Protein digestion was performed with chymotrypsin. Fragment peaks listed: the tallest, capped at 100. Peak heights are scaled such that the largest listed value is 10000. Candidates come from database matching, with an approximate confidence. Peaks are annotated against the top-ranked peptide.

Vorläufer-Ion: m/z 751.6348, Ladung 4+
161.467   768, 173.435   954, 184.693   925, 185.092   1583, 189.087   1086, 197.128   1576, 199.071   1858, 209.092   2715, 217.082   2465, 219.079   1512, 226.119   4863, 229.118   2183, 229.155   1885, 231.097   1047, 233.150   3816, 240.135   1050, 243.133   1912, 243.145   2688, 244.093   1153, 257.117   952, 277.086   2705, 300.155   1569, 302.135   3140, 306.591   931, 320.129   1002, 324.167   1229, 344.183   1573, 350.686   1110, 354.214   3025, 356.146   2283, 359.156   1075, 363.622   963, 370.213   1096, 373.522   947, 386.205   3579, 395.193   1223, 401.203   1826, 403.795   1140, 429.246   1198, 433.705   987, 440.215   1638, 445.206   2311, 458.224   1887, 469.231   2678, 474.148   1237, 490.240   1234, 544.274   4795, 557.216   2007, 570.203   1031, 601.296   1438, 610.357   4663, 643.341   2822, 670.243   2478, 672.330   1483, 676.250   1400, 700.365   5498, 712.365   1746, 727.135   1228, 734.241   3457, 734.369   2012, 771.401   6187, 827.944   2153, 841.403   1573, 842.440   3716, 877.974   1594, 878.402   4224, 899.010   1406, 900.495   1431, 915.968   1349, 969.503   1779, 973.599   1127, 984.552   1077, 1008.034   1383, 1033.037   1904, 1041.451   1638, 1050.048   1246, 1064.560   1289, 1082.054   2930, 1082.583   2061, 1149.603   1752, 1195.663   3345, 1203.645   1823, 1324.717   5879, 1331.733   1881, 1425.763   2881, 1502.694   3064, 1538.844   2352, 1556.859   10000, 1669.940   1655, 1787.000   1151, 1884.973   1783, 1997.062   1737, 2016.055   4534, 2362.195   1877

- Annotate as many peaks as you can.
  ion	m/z
b(2)-NH3	226.119
y(2)	233.150
b(2)	243.145
SDV internal	302.135
y(3)-H2O	344.183
b(7)(2+)	350.686
PQK internal	354.214
KDD internal	359.156
b(8)(2+)	386.205
SDVV internal	401.203
b(4)	445.206
b(5)	544.274
b(6)	643.341
b(7)	700.365
PQKDDK internal	712.365
b(8)	771.401
b(9)	842.440
y(8)	973.599
y(17)(2+)	1008.034
y(10)	1203.645
y(13)-H2O	1538.844
y(13)	1556.859
y(14)	1669.940
y(17)-H2O	1997.062

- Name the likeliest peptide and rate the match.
  NKSDVVGAAM(+15.99)ESELPQKDDKEKLLETL, probability 99%

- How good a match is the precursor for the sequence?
  Theoretical m/z 751.6352; mass error -0.6 ppm.

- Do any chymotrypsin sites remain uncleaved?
  2 found, after L23 and L24.

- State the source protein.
  SRRM2 protein homolog rsr-2 (rsr-2, Q9U213), residues 151 to 177.

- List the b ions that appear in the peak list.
  b2, b4, b5, b6, b7, b8 and b9.